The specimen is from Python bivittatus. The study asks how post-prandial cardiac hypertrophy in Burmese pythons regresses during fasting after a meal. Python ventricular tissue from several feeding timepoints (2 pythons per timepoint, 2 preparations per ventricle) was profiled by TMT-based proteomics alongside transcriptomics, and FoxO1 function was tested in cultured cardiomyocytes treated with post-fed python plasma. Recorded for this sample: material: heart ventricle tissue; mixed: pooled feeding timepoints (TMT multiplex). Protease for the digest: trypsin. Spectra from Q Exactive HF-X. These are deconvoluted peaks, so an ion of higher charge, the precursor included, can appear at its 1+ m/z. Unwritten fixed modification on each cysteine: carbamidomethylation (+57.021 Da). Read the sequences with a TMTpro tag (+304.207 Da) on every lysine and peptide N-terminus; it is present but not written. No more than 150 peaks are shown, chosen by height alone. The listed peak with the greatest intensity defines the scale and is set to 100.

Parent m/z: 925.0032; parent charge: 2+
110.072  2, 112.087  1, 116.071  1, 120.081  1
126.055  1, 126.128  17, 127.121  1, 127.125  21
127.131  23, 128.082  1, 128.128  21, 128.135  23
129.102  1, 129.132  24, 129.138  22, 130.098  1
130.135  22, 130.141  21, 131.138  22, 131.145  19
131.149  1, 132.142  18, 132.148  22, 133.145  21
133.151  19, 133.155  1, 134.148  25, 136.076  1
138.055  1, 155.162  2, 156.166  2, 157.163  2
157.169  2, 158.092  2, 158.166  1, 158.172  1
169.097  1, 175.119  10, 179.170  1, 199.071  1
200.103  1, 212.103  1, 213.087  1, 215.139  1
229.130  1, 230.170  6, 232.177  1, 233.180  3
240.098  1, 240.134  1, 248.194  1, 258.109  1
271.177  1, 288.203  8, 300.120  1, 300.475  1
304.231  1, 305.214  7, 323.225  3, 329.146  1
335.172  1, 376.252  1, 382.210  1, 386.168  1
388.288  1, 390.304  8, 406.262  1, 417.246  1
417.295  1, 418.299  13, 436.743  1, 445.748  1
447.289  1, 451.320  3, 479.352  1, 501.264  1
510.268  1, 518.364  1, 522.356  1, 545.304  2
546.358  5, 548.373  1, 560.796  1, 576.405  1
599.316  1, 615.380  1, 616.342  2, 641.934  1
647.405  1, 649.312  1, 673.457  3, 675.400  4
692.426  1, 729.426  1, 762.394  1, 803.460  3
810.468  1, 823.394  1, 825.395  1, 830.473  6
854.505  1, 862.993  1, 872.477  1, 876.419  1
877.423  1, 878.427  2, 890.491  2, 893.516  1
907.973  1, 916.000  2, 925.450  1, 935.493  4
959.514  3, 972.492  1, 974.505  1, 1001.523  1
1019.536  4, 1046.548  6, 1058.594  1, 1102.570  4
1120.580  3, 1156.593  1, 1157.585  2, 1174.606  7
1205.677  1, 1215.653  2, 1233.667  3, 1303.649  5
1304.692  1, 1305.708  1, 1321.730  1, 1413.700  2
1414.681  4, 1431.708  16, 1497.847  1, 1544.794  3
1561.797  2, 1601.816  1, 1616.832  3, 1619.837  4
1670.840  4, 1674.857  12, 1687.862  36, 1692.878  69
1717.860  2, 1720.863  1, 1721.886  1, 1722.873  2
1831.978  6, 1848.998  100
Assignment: IQEQSETLAQELR [99%]
Elemental formula: C72[13C]7H134N20[15N]2O28; Calculated mass: 1847.9913 Da; Precursor mass error: +0.3 ppm; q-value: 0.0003; Taxon: Python bivittatus; Observed mass: 1847.992 Da
Labelled peaks:
- 112.09: Imm-R-NH3
- 126.13: reporter
- 127.12: reporter
- 127.13: reporter
- 127.13: reporter
- 128.13: reporter
- 128.14: reporter
- 129.13: reporter
- 129.14: reporter
- 130.14: reporter
- 130.14: reporter
- 131.14: reporter
- 131.15: reporter
- 131.15: reporter
- 132.14: reporter
- 132.15: reporter
- 133.15: reporter
- 133.15: reporter
- 133.16: reporter
- 134.15: reporter
- 158.09: y1-NH3
- 175.12: y1
- 271.18: y2-NH3
- 288.20: y2
- 305.21: cleaved tag
- 329.15: AQE internal
- 386.17: QEQ internal
- 390.30: a1
- 417.25: y3
- 418.30: b1
- 518.36: a2
- 545.30: y4
- 546.36: b2
- 599.32: y5-NH3
- 616.34: y5
- 647.41: a3
- 675.40: b3
- 729.43: y6
- 803.46: b4
- 830.47: y7
- 872.48: b5-H2O
- 890.49: b5
- 916.00: parent-H2O++
- 959.51: y8
- 1001.52: b6-H2O
- 1019.54: b6
- 1046.55: y9
- 1102.57: b7-H2O
- 1120.58: b7
- 1156.59: y10-H2O
- 1157.59: y10-NH3
- 1174.61: y10
- 1205.68: a8
- 1215.65: b8-H2O
- 1233.67: b8
- 1303.65: y11
- 1304.69: b9
- 1413.70: y12-H2O
- 1414.68: y12-NH3
- 1431.71: y12
- 1561.80: b11
- 1849.00: parent